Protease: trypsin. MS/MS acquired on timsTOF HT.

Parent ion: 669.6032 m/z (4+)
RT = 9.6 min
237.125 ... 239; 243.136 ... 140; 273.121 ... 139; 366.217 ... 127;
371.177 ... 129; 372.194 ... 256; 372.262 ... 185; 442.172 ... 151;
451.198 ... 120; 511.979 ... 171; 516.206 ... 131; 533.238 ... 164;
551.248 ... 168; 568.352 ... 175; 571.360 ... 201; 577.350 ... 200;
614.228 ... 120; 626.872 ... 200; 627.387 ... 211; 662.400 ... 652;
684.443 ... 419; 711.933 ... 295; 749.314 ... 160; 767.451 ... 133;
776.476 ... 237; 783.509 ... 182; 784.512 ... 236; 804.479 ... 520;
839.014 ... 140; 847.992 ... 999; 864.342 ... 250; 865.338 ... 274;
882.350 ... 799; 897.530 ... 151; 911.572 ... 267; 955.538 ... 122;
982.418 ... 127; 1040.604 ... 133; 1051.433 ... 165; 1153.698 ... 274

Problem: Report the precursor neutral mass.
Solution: It comes to 2674.384 Da, via (m/z − 1.00728) × 4.

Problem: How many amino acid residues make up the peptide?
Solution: 25 residues.

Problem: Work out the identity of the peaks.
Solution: a2 = 237.125 | internal LE = 243.136 | internal SGQ = 273.121 | y3 = 372.262 | b5-18 = 533.238 | b5 = 551.248 | y10-18(2+) = 568.352 | y5 = 571.360 | y10(2+) = 577.350 | y12(2+) = 662.400 | y6 = 684.443 | y13(2+) = 711.933 | b7-18 = 749.314 | y14-17(2+) = 767.451 | y7 = 783.509 | y15(2+) = 804.479 | y16(2+) = 847.992 | b8-18 = 864.342 | b8-18 13C = 865.338 | b8 = 882.350 | y17(2+) = 897.530 | y8 = 911.572 | y9 = 1040.604 | b10-17 = 1051.433 | y10 = 1153.698

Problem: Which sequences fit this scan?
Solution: YTGQTDTDVSGQVAVLEQVIAQKPK
Match probability: 99%

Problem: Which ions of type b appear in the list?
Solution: b5 and b8.

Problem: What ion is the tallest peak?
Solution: The signal at m/z 847.992 is annotated y16(2+): the last 16 residues (SGQVAVLEQVIAQKPK), charge 2+.